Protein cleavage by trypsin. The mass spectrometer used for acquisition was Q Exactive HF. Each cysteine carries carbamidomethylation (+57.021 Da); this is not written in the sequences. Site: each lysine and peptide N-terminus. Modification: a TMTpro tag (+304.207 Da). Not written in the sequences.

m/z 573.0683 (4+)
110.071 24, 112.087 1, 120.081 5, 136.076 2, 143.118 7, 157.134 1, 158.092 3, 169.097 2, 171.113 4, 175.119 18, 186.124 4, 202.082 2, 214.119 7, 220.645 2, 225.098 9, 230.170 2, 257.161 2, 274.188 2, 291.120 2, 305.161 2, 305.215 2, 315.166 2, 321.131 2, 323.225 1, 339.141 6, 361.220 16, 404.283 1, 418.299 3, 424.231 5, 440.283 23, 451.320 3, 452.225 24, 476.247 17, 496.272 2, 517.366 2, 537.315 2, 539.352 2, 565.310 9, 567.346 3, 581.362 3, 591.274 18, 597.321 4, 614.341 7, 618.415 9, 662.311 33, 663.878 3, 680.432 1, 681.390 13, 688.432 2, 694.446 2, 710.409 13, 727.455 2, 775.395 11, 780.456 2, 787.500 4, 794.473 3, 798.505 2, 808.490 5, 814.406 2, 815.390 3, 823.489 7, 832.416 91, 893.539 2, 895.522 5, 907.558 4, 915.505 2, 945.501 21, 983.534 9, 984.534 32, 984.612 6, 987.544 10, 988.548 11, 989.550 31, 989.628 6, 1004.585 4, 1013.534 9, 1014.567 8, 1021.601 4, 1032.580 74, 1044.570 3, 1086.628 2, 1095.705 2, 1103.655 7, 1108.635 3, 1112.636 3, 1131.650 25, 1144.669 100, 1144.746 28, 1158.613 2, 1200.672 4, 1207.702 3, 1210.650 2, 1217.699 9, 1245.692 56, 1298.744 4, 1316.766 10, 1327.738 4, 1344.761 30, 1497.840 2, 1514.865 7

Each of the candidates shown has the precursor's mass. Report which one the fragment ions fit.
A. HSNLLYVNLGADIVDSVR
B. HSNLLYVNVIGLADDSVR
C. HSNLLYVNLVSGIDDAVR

Option B, HSNLLYVNVIGLADDSVR.

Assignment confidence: confident
Ion assignments:
- imm. H, 110.071
- imm. R-NH3, 112.087
- imm. Y, 136.076
- int. IG-CO, 143.118
- y1-NH3, 158.092
- int. IG, 171.113
- y1, 175.119
- int. VN-CO, 186.124
- int. SN, 202.082
- int. VN, 214.119
- y2-NH3, 257.161
- y2, 274.188
- intact tag, 305.215
- int. SNL, 315.166
- y3, 361.220
- y4, 476.247
- y5, 591.274
- b8-H2O^2, 614.341
- y6, 662.311
- b9-H2O^2, 663.878
- y7, 775.395
- y8-H2O, 814.406
- y8-NH3, 815.390
- y8, 832.416
- y9, 945.501
- a6, 1004.585
- b6-H2O, 1014.567
- b6, 1032.580
- y10, 1044.570
- a7, 1103.655
- b7, 1131.650
- y11, 1158.613
- a8, 1217.699
- b8, 1245.692
- a9, 1316.766
- b9-NH3, 1327.738
- b9, 1344.761
- b11-NH3, 1497.840
- b11, 1514.865